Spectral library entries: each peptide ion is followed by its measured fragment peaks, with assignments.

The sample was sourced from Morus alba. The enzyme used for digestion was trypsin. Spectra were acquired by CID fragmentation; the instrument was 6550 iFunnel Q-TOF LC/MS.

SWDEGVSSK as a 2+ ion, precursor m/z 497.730
56.047 5
60.044 5 a1
72.080 10 immonium V
83.061 3
84.082 3
85.065 3
87.054 5
99.075 4
110.070 8
115.049 7
118.066 4
121.079 3
132.079 8
139.091 4
157.056 4
157.136 6
159.090 9 immonium W
187.086 13
199.145 6
200.064 6
200.152 4
216.130 4 y2-H2O
219.174 3
226.081 3
234.145 3 y2
235.020 3
241.086 4
246.123 35 a2
269.126 3
271.101 7
274.117 56 b2
302.105 3
321.171 17 y3
322.181 4
323.096 3
339.461 4
344.165 8
385.086 4
389.143 9 b3
390.154 5
397.735 6
398.242 10
405.190 6
420.220 3
427.217 3
437.180 3
444.707 3
454.709 10
465.171 5
477.264 8 y5
488.221 5
488.742 7
489.254 11
490.186 6
491.652 4
493.686 7
557.188 3
606.317 10
607.333 3
704.313 8
721.332 100 y7
727.871 3
739.367 4
795.388 3
Estimated confidence: 98%

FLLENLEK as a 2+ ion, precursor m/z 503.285
72.081 14
84.078 7
86.096 42 immonium L/I
89.059 10
103.056 5
120.079 94 immonium F
130.084 17 y1-NH3
136.073 8
147.112 8 y1
148.073 12
201.129 6
218.147 7
220.145 5
226.082 16
228.132 6 internal-NL
229.121 5
233.163 100 a2
254.114 8
257.046 6
261.156 64 b2
270.671 13
271.164 5
276.160 5 y2
314.271 7
314.617 16
326.977 5
328.197 5
334.143 15
357.183 7
360.078 10
368.141 10
374.242 7 b3
388.146 7
389.237 10 y3
421.539 17
427.251 8
427.478 5
434.169 11
445.788 8
458.229 14
462.229 9
465.199 15
475.259 9
494.273 8 precursor-H2O^2+
494.784 6
498.488 18
539.325 6
549.278 9
558.861 9
571.320 6
573.333 7
577.293 13
600.851 13
609.940 19
632.327 16 y5
644.380 6
669.791 9
721.251 8
724.286 8
745.411 92 y6
756.411 9
844.390 15
858.485 18 y7
875.458 8
Estimated confidence: 90%
Could also be: FLAIDAVEK (confidence 5%)